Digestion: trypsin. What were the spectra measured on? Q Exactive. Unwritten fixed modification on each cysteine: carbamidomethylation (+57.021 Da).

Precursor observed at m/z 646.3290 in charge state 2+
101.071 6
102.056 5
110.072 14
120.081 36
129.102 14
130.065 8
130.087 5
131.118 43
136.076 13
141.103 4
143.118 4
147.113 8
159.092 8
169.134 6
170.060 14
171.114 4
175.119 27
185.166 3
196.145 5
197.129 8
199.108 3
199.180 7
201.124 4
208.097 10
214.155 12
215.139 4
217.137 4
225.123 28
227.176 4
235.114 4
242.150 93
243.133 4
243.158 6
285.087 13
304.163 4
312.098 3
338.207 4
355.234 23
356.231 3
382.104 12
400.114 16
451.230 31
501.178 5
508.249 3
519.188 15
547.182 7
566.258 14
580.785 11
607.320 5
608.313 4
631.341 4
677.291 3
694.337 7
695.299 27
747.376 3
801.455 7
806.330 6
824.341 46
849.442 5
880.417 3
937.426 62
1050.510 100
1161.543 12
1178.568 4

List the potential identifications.
IQLLEEDFER, 0.99

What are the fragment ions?
175.119: y1+, 304.163: y2+, 451.230: y3+, 566.258: y4+, 695.299: y5+, 824.341: y6+, 937.426: y7+, 1050.510: y8+, 1178.568: y9+, 242.150: b2+, 355.234: b3+, 677.291: y5-H2O+, 806.330: y6-H2O+, 1161.543: y9-NH3+, 580.785: y9-H2O++, 225.123: b2-NH3+, 338.207: b3-NH3+, 214.155: a2+, 199.180: LL-CO internal, 215.139: LE-CO internal, 227.176: LL internal, 243.133: LE internal, 101.071: imm. Q, 102.056: imm. E, 120.081: imm. F